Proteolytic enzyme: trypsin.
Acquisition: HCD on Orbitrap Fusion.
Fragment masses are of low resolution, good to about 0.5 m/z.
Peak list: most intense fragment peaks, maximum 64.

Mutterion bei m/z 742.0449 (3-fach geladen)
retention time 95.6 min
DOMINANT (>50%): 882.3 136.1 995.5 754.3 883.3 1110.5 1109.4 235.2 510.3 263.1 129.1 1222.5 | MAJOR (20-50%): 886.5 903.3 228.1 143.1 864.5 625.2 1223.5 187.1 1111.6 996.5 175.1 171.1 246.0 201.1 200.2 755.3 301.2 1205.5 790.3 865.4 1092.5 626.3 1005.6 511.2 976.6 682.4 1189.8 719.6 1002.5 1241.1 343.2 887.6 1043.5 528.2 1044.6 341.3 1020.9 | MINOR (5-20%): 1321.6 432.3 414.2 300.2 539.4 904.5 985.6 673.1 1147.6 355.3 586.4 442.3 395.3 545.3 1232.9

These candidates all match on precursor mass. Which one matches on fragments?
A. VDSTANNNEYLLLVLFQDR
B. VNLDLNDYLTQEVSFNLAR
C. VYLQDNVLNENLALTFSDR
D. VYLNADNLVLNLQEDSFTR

D. Count the b and y ions that match: 2 for A, 4 for B, 3 for C and 13 for D.

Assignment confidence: 0.99
Marked peaks: 136.1 is immonium Y | 175.1 is y1 | 235.2 is a2 | 263.1 is b2 | 510.3 is y4 | 511.2 is y4 iso1 | 625.2 is y5 | 754.3 is y6 | 755.3 is y6 iso1 | 790.3 is b7 | 882.3 is y7 | 883.3 is y7 iso1 | 903.3 is b8 | 904.5 is b8 iso1 | 995.5 is y8 | 996.5 is y8 iso1 | 1002.5 is b9 | 1109.4 is y9 | 1222.5 is y10 | 1223.5 is y10 iso1 | 1321.6 is y11